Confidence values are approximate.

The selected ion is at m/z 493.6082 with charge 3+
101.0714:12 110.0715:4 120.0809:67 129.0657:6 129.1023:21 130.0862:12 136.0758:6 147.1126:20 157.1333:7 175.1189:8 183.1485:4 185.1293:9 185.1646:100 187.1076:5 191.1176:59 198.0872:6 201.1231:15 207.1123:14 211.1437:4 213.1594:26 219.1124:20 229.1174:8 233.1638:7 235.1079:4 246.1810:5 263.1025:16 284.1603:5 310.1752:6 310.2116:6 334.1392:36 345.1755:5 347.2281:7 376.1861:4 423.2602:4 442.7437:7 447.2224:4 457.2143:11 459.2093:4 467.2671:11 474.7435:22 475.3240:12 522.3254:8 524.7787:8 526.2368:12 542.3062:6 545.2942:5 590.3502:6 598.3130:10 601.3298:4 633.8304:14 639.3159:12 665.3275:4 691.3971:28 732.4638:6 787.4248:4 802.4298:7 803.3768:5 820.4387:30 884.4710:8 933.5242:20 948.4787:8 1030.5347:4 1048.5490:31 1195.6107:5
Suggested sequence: VIAFDLETDKTVK [almost certain, 99%]
Formula: C67H111N15O22
Calculated mass: 1477.8028 Da
Error: -0.0 ppm
Explained intensity: 74%
Stretches of unproven order: V1-I2
Ions assigned: 185.16 is a2, 120.08 is immonium F, 191.12 is int(AF-CO), 334.14 is int(AFD), 1048.55 is y9, 820.44 is y7, 691.40 is y6, 213.16 is b2, 129.10 is y1-H2O, 219.11 is int(AF), 933.52 is y8, 147.11 is y1, 263.10 is int(FD), 201.12 is int(TV), 633.83 is y11++, 475.32 is y4, 130.09 is y1-NH3, 467.27 is y8++, 598.31 is y10++, 185.13 is int(IA), 524.78 is y9++, 229.12 is int(DL), 157.13 is int(IA-CO), 802.43 is y7-H2O, 347.23 is y3, 590.35 is y5, 246.18 is y2, 1195.61 is y10, 345.18 is int(TDK), 447.22 is int(IAFD), 235.11 is int(FD-CO), 1030.53 is y9-H2O, 376.19 is int(FDL), 459.21 is int(DLET)

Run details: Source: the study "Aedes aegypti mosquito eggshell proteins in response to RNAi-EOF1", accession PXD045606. Organism(s): Aedes aegypti aegypti. The sample: material: eggshell from mature ovarian follicles; extract: 6 M guanidine hydrochloride extraction, gel band; time: 4 days after blood meal. enzyme=trypsin. The data come from Q Exactive Plus.